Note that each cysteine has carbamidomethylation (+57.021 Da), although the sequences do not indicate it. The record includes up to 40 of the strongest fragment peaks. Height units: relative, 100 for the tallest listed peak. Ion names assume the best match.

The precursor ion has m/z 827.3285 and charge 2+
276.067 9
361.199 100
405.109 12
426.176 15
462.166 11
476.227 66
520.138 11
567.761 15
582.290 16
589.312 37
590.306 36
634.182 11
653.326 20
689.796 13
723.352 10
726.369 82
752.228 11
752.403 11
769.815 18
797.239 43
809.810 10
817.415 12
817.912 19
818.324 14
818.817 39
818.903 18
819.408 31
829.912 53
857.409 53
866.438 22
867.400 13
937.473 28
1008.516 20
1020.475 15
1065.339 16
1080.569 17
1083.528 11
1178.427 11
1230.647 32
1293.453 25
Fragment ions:
276.067 b2
361.199 y2
405.109 b3
476.227 y3
520.138 b4
567.761 y8++
589.312 y4
634.182 b5
689.796 y10++
726.369 y5
769.815 y11++
797.239 b6
818.324 p-H2O++
818.817 p-NH3++
857.409 y6
1020.475 y7
1065.339 b8
1178.427 b9
1293.453 b10
Candidate sequences: {"DCEDNYMHIDWR": 0.99}
Mods: only the fixed ones | Elemental formula: C69H96N20O24S2 | Calculated monoisotopic mass: 1652.6348 Da | Error: +4.6 ppm | Intensity explained: 59% | Backbone bonds with an ion: 10 of 11 | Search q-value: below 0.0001 | Observed mass: 1652.642 Da

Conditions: The sample was taken from Adineta vaga. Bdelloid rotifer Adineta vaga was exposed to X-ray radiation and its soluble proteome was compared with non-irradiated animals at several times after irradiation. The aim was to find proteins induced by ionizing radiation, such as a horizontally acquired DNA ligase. Experimental condition: material: whole animal soluble protein extract. Digest: trypsin. The data come from timsTOF Pro.